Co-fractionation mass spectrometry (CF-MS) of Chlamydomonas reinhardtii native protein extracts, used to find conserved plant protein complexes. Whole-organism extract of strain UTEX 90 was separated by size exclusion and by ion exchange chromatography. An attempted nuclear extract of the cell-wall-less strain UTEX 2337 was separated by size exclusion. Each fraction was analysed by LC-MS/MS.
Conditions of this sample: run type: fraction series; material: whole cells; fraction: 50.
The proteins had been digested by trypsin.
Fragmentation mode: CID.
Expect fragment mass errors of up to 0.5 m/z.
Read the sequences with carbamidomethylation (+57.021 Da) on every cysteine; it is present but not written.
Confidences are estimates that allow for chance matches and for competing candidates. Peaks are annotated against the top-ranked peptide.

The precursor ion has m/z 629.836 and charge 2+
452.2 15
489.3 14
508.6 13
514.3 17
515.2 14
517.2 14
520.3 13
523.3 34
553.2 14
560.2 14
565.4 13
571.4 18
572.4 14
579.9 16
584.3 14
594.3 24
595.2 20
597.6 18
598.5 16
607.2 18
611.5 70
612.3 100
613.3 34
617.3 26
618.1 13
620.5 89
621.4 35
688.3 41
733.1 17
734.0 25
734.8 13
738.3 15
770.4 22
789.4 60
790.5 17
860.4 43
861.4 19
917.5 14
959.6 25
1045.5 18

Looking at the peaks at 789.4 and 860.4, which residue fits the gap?
The spacing of 71.0 matches alanine (A), whose residue mass is 71.0.

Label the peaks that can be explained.
620.5 -> prec-H2O++; 789.4 -> y9; 860.4 -> y10; 688.3 -> y8; 959.6 -> y11; 770.4 -> b9; 861.4 -> y10 isotope; 571.4 -> b6; 790.5 -> y9 isotope; 452.2 -> b5-H2O; 553.2 -> b6-H2O; 489.3 -> y5; 560.2 -> y6; 565.4 -> y13++

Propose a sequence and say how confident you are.
EAVVATGAAAAAEK
Certainty: 99%

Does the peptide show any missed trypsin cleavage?
There are none.